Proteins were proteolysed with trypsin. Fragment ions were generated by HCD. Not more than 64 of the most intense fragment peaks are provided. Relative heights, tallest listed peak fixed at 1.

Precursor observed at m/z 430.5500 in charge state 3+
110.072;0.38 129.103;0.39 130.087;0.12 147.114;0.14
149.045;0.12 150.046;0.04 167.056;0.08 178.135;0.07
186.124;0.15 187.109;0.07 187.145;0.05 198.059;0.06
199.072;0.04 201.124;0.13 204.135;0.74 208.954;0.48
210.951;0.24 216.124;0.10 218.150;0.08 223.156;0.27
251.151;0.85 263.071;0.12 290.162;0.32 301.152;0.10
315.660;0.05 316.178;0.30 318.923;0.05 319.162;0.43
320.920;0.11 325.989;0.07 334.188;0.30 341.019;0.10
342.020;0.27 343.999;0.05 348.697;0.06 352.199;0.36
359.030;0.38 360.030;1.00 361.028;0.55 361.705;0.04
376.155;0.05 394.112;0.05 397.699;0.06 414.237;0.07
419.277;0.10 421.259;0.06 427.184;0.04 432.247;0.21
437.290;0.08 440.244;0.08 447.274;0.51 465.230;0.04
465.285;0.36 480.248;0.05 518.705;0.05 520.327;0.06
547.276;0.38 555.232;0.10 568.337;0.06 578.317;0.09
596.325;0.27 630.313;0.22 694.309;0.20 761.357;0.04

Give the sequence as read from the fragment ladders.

Neutral mass 1288.628 Da (precursor m/z 430.5500, 3+).

Start at 19.018 (water plus a proton) and follow the y series from the C-terminus:
y1 147.114: +128.096 = K
y2 204.135: +57.021 = G
y3 319.162: +115.027 = D
y4 432.247: +113.085 = L/I
y5 547.276: +115.029 = D
y6 694.309: +147.033 = M(+15.99)
Spacing between the final y ion and MH+: 595.33 = an unassigned stretch

We read the b series from the N-terminus, starting from a proton (1.007):
b2 251.151: +250.144 = perhaps H + L/I (order unknown)
b3 352.199: +101.048 = T
b4 465.285: +113.086 = L/I
b5 596.325: +131.040 = M

Putting the steps together: [250.144]TLMM[Oxidation]DLDGK. This is not a full sequence. L = Leu or Ile.

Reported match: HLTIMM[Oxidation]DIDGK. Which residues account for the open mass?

250.144 = HL (calculated 250.143)
Whole peptide: calculated 1288.616 Da, measured 1288.628.

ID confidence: strong, 90%
Fragment annotation:
110.07 → imm(H)
129.10 → y1-H2O
130.09 → y1-NH3
147.11 → y1
186.12 → y2-H2O
187.11 → y2-NH3
204.14 → y2
223.16 → a2
251.15 → b2
263.07 → M[Oxidation]D internal
301.15 → y3-H2O
319.16 → y3
334.19 → b3-H2O
352.20 → b3
376.16 → M[Oxidation]DI internal
394.11 → MM[Oxidation]D internal
414.24 → y4-H2O
432.25 → y4
437.29 → a4
447.27 → b4-H2O
465.29 → b4
547.28 → y5
578.32 → b5-H2O
596.33 → b5
630.31 → y6-CH4SO
694.31 → y6
761.36 → y7-CH4SO